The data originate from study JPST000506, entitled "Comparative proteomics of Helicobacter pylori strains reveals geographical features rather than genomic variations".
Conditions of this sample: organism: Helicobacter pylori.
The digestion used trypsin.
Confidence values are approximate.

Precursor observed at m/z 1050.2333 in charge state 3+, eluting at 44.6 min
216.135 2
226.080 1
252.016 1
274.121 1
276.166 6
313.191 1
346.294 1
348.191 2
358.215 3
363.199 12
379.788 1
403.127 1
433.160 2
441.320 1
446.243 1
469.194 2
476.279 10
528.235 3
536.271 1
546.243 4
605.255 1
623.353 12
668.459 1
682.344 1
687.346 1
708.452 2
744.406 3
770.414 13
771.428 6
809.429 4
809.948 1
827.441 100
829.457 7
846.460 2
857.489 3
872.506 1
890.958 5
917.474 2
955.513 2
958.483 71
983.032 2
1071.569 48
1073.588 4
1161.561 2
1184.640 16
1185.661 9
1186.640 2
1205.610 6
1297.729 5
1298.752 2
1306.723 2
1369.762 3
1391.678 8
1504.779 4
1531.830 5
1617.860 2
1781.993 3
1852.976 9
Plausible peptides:
1. ESTDISKPIFSWILYALLLM[+15.9949]GFFISAR[+14.0157]	very low, 35%
Neutral mass: 3147.678 Da
Assignments:
mz,ion
216.135,int(SK)
274.121,int(SW)
348.191,int(IFS)
358.215,int(PIF)
433.160,b4
528.235,b5-H2O
546.243,b5
687.346,b12-H2O++
744.406,int(PIFSWI)
809.429,b14++
890.958,b15++
917.474,b16-H2O++
958.483,y8
983.032,b17++
1071.569,y9
1184.640,y10
1185.661,y20-H2O++
1205.610,b11
1297.729,y11
1391.678,b12
1504.779,b13
1531.830,y13
1617.860,b14